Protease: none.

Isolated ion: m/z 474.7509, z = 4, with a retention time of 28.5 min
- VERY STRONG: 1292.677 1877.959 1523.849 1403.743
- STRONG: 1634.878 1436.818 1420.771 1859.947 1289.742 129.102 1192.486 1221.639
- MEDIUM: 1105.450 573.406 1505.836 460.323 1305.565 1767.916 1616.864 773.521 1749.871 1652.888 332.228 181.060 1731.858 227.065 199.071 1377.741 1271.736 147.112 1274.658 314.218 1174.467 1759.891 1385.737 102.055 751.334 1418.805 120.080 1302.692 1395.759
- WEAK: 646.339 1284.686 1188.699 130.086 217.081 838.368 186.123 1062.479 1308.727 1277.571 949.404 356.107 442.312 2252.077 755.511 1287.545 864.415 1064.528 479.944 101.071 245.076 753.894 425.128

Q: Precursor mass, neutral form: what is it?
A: 1894.974 Da, which is the difference m/z − 1.00728 multiplied by 4.

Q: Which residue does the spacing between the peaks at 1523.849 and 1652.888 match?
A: Peak-to-peak difference 129.039; matches glutamate (E), residue mass 129.043.

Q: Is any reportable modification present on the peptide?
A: Nope.

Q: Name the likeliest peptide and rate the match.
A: QDESFTRGSDSLIKGKK
How sure: confident

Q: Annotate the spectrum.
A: {"147.112": "y1", "332.228": "y3", "460.323": "y4", "573.406": "y5", "773.521": "y7", "1188.699": "y11", "1289.742": "y12", "1436.818": "y13", "1523.849": "y14", "1652.888": "y15", "1767.916": "y16", "1749.871": "b16", "129.102": "y1-H2O", "130.086": "y1-NH3", "314.218": "y3-H2O", "442.312": "y4-H2O", "755.511": "y7-H2O", "1271.736": "y12-H2O", "1418.805": "y13-H2O", "1505.836": "y14-H2O", "1634.878": "y15-H2O", "227.065": "b2-NH3", "356.107": "b3-NH3", "1105.450": "b10-H2O", "1192.486": "b11-H2O", "1305.565": "b12-H2O", "1731.858": "b16-H2O", "101.071": "a1", "186.123": "int(KG)", "199.071": "int(ES-H2O)", "217.081": "int(ES)", "245.076": "int(DE)", "102.055": "E immonium", "120.080": "F immonium"}